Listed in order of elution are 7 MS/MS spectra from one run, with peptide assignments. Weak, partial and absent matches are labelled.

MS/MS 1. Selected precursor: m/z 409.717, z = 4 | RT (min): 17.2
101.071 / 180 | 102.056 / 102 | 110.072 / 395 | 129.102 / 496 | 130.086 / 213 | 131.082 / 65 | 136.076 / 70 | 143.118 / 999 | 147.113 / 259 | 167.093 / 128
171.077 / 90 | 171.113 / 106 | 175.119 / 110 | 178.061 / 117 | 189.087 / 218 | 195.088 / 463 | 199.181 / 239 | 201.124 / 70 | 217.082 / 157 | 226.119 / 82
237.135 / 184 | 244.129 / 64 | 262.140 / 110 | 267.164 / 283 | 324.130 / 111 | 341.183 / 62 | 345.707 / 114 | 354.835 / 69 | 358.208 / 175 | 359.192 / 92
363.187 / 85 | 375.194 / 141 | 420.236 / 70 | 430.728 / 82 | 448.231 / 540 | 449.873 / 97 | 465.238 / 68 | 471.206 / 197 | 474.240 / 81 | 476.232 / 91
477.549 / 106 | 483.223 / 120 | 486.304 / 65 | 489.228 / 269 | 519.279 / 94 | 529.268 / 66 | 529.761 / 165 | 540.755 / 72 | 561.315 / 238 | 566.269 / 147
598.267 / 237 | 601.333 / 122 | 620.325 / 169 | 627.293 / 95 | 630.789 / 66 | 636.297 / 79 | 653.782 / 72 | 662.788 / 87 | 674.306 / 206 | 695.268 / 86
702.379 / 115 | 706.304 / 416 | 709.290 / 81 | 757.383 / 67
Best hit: VHGPGIQSGTTN[Deamidated]KPNK, probable; or VHGPGIQSGTTNKPN[Deamidated]K, unlikely
Share of listed intensity explained: 35% | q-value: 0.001 | Order not shown by the fragments: V1-H2, G3-G5, G9-T10
Annotated peaks, assuming the first: 147.113 -> y1 +K, 131.082 -> y2²⁺ +N, 358.208 -> y3 +P, 486.304 -> y4 +K, 601.333 -> y5 +N[Deamidated], 702.379 -> y6 +T, 430.728 -> y8²⁺ +GT, 474.240 -> y9²⁺ +S, 237.135 -> b2 +VH, 448.231 -> b5 +GPG, 561.315 -> b6 +I, 129.102 -> y1-H2O, 130.086 -> y1-NH3, 244.129 -> y2-NH3, 341.183 -> y3-NH3, 465.238 -> y9-H2O²⁺, 529.268 -> y10-H2O²⁺, 529.761 -> y10-NH3²⁺, 420.236 -> a5, 101.071 -> imm. Q, 110.072 -> imm. H

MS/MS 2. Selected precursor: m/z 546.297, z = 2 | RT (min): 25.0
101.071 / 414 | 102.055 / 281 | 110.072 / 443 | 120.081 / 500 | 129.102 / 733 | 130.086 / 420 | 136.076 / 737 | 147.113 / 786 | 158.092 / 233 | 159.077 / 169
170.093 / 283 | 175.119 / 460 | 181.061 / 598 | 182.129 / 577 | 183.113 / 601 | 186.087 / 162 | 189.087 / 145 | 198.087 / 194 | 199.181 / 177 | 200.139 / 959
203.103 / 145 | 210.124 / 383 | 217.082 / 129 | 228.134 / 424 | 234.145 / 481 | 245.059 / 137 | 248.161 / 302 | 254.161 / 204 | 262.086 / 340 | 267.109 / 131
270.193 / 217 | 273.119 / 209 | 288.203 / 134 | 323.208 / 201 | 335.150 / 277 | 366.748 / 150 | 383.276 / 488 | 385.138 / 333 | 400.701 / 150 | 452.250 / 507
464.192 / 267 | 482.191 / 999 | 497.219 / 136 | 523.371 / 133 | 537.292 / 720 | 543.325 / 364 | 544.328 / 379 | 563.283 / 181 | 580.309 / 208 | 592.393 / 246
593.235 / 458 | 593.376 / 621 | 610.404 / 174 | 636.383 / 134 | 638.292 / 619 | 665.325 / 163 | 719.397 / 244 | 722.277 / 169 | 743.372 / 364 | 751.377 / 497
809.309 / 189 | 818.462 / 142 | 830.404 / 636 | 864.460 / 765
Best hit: QVLIRPC[Trioxidation]SK, probable
Share of listed intensity explained: 45% | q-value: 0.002 | Order not shown by the fragments: Q1-V2
Annotated peaks: 147.113 -> y1 +K, 234.145 -> y2 +S, 385.138 -> y3 +C[Trioxidation], 482.191 -> y4 +P, 638.292 -> y5 +R, 751.377 -> y6 +I, 864.460 -> y7 +L, 228.134 -> b2 +QV, 610.404 -> b5 +LIR, 129.102 -> y1-H2O, 130.086 -> y1-NH3, 210.124 -> b2-H2O, 323.208 -> b3-H2O, 592.393 -> b5-H2O, 593.376 -> b5-NH3, 101.071 -> a1, 200.139 -> a2, 537.292 -> precursor-H2O²⁺, 383.276 -> internal-LIR

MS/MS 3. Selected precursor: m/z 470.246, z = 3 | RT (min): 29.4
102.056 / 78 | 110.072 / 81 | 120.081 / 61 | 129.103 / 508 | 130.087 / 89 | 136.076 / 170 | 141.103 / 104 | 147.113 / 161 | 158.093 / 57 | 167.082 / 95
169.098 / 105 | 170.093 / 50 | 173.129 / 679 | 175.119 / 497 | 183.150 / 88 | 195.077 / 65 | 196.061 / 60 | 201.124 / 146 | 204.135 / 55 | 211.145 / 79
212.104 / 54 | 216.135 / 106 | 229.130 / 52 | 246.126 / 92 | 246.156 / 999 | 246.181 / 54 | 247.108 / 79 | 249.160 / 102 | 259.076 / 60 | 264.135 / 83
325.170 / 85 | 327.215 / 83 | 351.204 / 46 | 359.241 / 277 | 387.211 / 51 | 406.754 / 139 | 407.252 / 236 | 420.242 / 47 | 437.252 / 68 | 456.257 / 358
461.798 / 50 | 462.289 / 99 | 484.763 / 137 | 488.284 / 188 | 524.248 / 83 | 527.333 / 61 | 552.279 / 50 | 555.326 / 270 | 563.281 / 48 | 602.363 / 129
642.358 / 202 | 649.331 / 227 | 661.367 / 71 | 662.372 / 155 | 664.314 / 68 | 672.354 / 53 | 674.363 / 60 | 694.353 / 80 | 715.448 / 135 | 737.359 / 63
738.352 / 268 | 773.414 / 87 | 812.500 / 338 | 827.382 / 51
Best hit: RGLEVSKC[Trioxidation]EIAR, likely
Annotated peaks: 175.119 -> y1 +R, 246.156 -> y2 +A, 359.241 -> y3 +I, 488.284 -> y4 +E, 327.215 -> b3 +RGL, 456.257 -> b4 +E, 555.326 -> b5 +V, 642.358 -> b6 +S, 158.093 -> y1-NH3, 229.130 -> y2-NH3, 527.333 -> a5, 102.056 -> imm. E

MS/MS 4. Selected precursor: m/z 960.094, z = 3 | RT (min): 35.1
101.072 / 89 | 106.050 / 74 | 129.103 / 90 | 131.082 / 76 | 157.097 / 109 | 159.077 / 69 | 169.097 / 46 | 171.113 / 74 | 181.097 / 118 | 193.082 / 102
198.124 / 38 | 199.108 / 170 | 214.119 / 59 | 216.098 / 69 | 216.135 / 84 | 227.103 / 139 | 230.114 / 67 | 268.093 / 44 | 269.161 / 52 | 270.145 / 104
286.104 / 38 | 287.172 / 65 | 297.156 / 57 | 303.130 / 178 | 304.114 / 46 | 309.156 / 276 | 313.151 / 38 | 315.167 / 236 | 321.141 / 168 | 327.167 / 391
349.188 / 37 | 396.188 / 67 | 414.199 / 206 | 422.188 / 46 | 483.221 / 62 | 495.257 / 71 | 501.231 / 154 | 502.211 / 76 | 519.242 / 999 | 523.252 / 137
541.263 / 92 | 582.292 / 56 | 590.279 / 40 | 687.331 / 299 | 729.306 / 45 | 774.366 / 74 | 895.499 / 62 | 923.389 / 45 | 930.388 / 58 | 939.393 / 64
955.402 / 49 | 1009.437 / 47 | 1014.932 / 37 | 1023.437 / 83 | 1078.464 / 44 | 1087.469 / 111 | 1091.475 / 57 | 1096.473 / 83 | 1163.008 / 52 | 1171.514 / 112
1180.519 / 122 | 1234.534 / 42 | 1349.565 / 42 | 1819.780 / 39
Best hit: GVGTPEPTNSAEEPEHAAN[Deamidated]GSASPAPTQSS, likely; or GVGTPEPTN[Deamidated]SAEEPEHAANGSASPAPTQSS, unlikely
Annotated peaks, assuming the first: 106.050 -> y1 +S, 193.082 -> y2 +S, 321.141 -> y3 +Q, 422.188 -> y4 +T, 519.242 -> y5 +P, 590.279 -> y6 +A, 687.331 -> y7 +P, 774.366 -> y8 +S, 157.097 -> b2 +GV, 214.119 -> b3 +G, 315.167 -> b4 +T, 541.263 -> b6 +PE, 1096.473 -> b23²⁺, 1180.519 -> b25²⁺ +PA, 303.130 -> y3-H2O, 304.114 -> y3-NH3, 501.231 -> y5-H2O, 502.211 -> y5-NH3, 297.156 -> b4-H2O, 523.252 -> b6-H2O, 1171.514 -> b25-H2O²⁺, 129.103 -> a2, 287.172 -> a4, 131.082 -> internal-GT-CO, 159.077 -> internal-GT, 169.097 -> internal-PA, 171.113 -> internal-TP-CO, 181.097 -> internal-TP-H2O, 199.108 -> internal-TP, 216.098 -> internal-TN, 227.103 -> internal-PE, 230.114 -> internal-TQ, 270.145 -> internal-APT, 309.156 -> internal-PTQ-H2O, 313.151 -> internal-PTN, 327.167 -> internal-PTQ, 414.199 -> internal-PTQS, 495.257 -> internal-PAPTQ, 582.292 -> internal-PAPTQS, 101.072 -> imm. Q

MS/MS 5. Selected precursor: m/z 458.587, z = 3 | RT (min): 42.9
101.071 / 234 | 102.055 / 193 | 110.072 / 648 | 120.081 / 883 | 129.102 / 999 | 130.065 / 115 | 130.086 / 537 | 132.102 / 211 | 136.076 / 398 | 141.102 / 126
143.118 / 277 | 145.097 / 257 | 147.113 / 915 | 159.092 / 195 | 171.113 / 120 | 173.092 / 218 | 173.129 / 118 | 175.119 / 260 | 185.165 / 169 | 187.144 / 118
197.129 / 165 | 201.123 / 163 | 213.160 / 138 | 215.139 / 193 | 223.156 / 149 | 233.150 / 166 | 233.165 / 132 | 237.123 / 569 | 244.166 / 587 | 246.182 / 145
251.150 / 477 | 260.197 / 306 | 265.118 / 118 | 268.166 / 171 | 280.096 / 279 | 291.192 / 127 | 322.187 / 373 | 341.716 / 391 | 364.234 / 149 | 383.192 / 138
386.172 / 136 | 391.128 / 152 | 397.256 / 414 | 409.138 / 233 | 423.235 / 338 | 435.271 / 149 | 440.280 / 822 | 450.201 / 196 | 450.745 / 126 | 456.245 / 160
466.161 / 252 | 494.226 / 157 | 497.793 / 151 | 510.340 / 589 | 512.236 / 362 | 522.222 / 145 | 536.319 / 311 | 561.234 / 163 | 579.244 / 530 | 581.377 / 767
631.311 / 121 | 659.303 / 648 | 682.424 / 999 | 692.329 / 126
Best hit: C[Trioxidation]KELGITALHIK, probable
Share of listed intensity explained: 48% | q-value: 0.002 | Order not shown by the fragments: C1-K2
Annotated peaks: 147.113 -> y1 +K, 260.197 -> y2 +I, 397.256 -> y3 +H, 510.340 -> y4 +L, 581.377 -> y5 +A, 291.192 -> y5²⁺, 682.424 -> y6 +T, 341.716 -> y6²⁺, 280.096 -> b2 +C[Trioxidation]K, 409.138 -> b3 +E, 522.222 -> b4 +L, 579.244 -> b5 +G, 692.329 -> b6 +I, 129.102 -> y1-H2O, 130.086 -> y1-NH3, 391.128 -> b3-H2O, 561.234 -> b5-H2O, 494.226 -> a4, 322.187 -> internal-ALH, 364.234 -> internal-LHI, 423.235 -> internal-TALH, 435.271 -> internal-ALHI, 102.055 -> imm. E, 110.072 -> imm. H

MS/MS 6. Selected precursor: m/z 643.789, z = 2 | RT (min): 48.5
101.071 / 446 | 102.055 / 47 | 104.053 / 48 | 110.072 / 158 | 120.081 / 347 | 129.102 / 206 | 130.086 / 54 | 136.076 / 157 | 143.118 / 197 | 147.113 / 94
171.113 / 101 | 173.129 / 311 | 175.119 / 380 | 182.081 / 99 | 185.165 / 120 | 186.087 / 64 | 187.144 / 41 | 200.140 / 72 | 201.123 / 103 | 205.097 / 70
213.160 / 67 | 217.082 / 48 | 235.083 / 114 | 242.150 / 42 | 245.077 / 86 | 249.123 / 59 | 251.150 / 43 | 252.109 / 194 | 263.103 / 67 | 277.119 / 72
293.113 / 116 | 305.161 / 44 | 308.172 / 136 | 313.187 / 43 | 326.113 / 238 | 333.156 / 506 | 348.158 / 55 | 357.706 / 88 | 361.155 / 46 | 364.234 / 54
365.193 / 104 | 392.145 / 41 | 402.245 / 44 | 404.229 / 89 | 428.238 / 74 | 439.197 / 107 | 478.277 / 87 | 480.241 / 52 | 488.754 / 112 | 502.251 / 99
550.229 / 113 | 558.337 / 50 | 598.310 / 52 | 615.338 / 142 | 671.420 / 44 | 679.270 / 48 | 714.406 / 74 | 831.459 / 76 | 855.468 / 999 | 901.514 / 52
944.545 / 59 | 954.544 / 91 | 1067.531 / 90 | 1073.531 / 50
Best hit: GLQGSFEELC[Trioxidation]R, possible
Annotated peaks: 175.119 -> y1 +R, 326.113 -> y2 +C[Trioxidation], 439.197 -> y3 +L, 171.113 -> b2 +GL, 550.229 -> y4-H2O, 679.270 -> y5-H2O, 143.118 -> a2, 101.071 -> imm. Q, 102.055 -> imm. E, 120.081 -> imm. F

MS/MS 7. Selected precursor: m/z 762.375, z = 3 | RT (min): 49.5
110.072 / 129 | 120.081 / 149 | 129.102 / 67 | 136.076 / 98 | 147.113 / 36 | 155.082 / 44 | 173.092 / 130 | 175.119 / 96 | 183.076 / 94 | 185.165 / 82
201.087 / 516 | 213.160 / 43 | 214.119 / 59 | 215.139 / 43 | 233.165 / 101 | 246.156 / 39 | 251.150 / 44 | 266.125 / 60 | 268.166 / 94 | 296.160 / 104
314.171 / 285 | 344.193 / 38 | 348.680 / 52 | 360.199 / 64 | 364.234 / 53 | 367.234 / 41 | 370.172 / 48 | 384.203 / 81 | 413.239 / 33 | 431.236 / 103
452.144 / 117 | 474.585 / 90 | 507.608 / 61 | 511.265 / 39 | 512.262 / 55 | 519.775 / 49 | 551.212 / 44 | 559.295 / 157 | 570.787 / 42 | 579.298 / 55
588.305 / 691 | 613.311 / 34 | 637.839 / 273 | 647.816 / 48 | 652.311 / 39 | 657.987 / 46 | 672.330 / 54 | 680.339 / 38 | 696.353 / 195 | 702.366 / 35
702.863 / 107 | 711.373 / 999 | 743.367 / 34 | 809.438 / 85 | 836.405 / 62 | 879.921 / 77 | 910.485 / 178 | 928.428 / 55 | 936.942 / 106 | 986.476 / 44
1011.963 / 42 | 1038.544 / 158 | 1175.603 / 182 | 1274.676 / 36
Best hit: EAIVNSC[Trioxidation]VFVHQTLHQANAR, probable
Share of listed intensity explained: 85% | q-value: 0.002 | Order not shown by the fragments: E1-A2, C7-V8
Annotated peaks: 175.119 -> y1 +R, 246.156 -> y2 +A, 360.199 -> y3 +N, 431.236 -> y4 +A, 559.295 -> y5 +Q, 696.353 -> y6 +H, 348.680 -> y6²⁺, 809.438 -> y7 +L, 910.485 -> y8 +T, 1038.544 -> y9 +Q, 519.775 -> y9²⁺, 1175.603 -> y10 +H, 588.305 -> y10²⁺, 1274.676 -> y11 +V, 637.839 -> y11²⁺, 711.373 -> y12²⁺ +F, 836.405 -> y14²⁺ +C[Trioxidation]V, 879.921 -> y15²⁺ +S, 936.942 -> y16²⁺ +N, 986.476 -> y17²⁺ +V, 657.987 -> y17³⁺, 201.087 -> b2 +EA, 314.171 -> b3 +I, 413.239 -> b4 +V, 511.265 -> y9-NH3²⁺, 579.298 -> y10-H2O²⁺, 702.366 -> y12-H2O²⁺, 702.863 -> y12-NH3²⁺, 928.428 -> y16-NH3²⁺, 183.076 -> b2-H2O, 296.160 -> b3-H2O, 1011.963 -> b18-NH3²⁺, 173.092 -> a2, 185.165 -> internal-IV-CO, 213.160 -> internal-IV, 214.119 -> internal-VN, 215.139 -> internal-TL, 251.150 -> internal-LH, 266.125 -> internal-HQ, 384.203 -> internal-FVH, 452.144 -> internal-VNSC[Trioxidation], 512.262 -> internal-FVHQ, 110.072 -> imm. H, 120.081 -> imm. F

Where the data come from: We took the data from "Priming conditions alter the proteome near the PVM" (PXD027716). Derived from Mus musculus. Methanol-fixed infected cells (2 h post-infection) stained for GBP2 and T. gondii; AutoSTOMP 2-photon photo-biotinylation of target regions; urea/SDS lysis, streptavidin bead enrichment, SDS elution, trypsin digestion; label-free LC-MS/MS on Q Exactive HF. Peptides were generated by digestion with trypsin. The peptide ions were fragmented by HCD; the mass spectrometer was Q Exactive HF.